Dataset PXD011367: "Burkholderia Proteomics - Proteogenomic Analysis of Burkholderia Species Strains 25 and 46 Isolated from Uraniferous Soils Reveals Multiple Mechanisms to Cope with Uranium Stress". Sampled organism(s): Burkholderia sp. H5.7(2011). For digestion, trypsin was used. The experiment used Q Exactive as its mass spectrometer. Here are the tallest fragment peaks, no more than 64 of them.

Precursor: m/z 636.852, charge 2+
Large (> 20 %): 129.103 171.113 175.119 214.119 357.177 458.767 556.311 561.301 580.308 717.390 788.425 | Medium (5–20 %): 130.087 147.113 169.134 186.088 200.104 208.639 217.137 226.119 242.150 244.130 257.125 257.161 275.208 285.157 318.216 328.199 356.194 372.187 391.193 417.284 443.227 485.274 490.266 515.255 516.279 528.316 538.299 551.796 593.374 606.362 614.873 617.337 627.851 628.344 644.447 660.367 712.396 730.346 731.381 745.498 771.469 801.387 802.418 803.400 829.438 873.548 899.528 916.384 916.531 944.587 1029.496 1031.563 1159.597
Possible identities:
1) IGADKAGVAVTDR - high, 99%
Mods: none
Formula: C53H93N17O19
Calculated mass: 1271.6834 Da
Cleavages seen: 11 of 12
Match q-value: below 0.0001
Matched peaks:
m/z 171.113: b2+
m/z 175.119: y1+
m/z 242.150: b3+
m/z 244.130: DK internal
m/z 257.161: KAG internal
m/z 357.177: b4+
m/z 372.187: GADK internal
m/z 391.193: y3+
m/z 458.767: y9++
m/z 485.274: b5+
m/z 490.266: y4+
m/z 516.279: y10++
m/z 528.316: a6+
m/z 538.299: b6-H2O+
m/z 551.796: y11++
m/z 556.311: b6+
m/z 561.301: y5+
m/z 580.308: y12++
m/z 627.851: precursor-H2O++
m/z 628.344: precursor-NH3++
m/z 660.367: y6+
m/z 712.396: b8+
m/z 717.390: y7+
m/z 788.425: y8+
m/z 916.531: y9+
m/z 1031.563: y10+
m/z 1159.597: y12+